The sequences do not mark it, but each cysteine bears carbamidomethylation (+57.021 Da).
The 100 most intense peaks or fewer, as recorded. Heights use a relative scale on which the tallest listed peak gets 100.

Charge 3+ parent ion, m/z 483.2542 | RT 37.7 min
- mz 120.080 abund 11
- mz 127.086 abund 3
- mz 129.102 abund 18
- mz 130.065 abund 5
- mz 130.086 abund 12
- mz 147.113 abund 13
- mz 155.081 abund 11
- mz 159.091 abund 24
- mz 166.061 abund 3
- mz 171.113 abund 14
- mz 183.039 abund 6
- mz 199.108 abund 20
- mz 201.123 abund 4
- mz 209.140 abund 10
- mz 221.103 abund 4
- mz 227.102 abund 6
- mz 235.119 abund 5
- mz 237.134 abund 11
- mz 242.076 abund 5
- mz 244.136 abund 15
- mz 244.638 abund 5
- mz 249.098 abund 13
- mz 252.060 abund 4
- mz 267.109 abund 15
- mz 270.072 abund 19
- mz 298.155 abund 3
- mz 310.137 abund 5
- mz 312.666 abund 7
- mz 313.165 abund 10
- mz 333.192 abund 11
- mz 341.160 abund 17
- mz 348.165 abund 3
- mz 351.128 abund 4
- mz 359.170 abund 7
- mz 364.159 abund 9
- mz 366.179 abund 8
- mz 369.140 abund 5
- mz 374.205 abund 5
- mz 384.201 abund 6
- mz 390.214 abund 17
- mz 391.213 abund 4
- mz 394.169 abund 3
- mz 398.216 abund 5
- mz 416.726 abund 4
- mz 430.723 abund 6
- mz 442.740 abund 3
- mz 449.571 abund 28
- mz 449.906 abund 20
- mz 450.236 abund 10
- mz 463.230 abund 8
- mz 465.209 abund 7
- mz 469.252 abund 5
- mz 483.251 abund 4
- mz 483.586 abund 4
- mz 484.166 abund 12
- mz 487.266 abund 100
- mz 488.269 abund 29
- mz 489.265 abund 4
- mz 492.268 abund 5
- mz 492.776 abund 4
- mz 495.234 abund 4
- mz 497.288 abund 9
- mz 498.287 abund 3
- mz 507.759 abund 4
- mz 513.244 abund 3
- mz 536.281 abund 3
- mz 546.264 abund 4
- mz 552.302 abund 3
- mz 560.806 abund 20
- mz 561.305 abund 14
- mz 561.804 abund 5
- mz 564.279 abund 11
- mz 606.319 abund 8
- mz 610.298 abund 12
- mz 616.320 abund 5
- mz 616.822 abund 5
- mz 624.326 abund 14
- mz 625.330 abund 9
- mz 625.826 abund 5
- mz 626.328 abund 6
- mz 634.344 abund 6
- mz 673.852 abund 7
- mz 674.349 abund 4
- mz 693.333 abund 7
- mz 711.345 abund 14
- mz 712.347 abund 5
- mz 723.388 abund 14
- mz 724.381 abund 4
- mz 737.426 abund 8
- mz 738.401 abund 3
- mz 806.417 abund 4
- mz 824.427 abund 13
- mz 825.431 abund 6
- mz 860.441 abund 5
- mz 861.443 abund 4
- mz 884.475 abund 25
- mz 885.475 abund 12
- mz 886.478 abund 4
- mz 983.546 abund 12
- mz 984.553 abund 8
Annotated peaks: y1 +K at 147.113, y2 +W at 333.192, y3 +G at 390.214, y4 +P at 487.266, y4++ at 244.136, y5 +H at 624.326, y5++ at 312.666, y7 +FI at 884.475, y7++ at 442.740, y8 +V at 983.546, y9++ +H at 560.806, y9+++ at 374.205, y11++ +PE at 673.852, y11+++ at 449.571, b2 +TP at 199.108, b4 +EH at 465.209, b5 +V at 564.279, b6 +F at 711.345, b7 +I at 824.427, y1-H2O at 129.102, y1-NH3 at 130.086, y4-H2O at 469.252, y10-H2O++ at 616.320, b3-H2O at 310.137, b5-H2O at 546.264, b6-H2O at 693.333, b7-H2O at 806.417, a2 at 171.113, a5 at 536.281, precursor+++ at 483.251, precursor++ at 724.381, internal PG-CO at 127.086, internal PG at 155.081, internal HV-CO at 209.140, internal PE at 227.102, internal HP at 235.119, internal HV at 237.134, internal EH-H2O at 249.098, internal EH at 267.109, internal PGW at 341.160, internal EHV-H2O at 348.165, internal PEH at 364.159, internal EHV at 366.179, internal HVF at 384.201, internal FIH at 398.216, internal PEHV at 463.230, internal HVFI at 497.288, internal EHVF at 513.244, internal PEHVF at 610.298, imm. F at 120.080, imm. W at 159.091, y4++ M+1 at 244.638, y11+++ M+1 at 449.906, precursor+++ M+1 at 483.586, y4 M+1 at 488.269, internal HVFI M+1 at 498.287, y9++ M+1 at 561.305, y9++ M+2 at 561.804, y10-H2O++ M+1 at 616.822, y5 M+1 at 625.330, y5 M+2 at 626.328, y11++ M+1 at 674.349, b6 M+1 at 712.347, b7 M+1 at 825.431, y7 M+1 at 885.475, y7 M+2 at 886.478, y8 M+1 at 984.553
Call: TPEHVFIHPGWK
Match probability: 99%
Mods: none
Chemical formula: C70H98N18O16
Matched intensity: 79%
Bond coverage: 11 of 11
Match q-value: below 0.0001
Species: Homo sapiens
Specificity: one end was not made by the enzyme

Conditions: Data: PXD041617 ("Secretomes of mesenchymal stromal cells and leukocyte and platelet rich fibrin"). Sample source (organism): Homo sapiens. Conditions of this sample: material: L-PRF conditioned medium; extract: conditioned medium, 3 kDa ultrafiltration. Digestion was done with trypsin. Instrument and fragmentation method: LTQ Orbitrap Elite, HCD.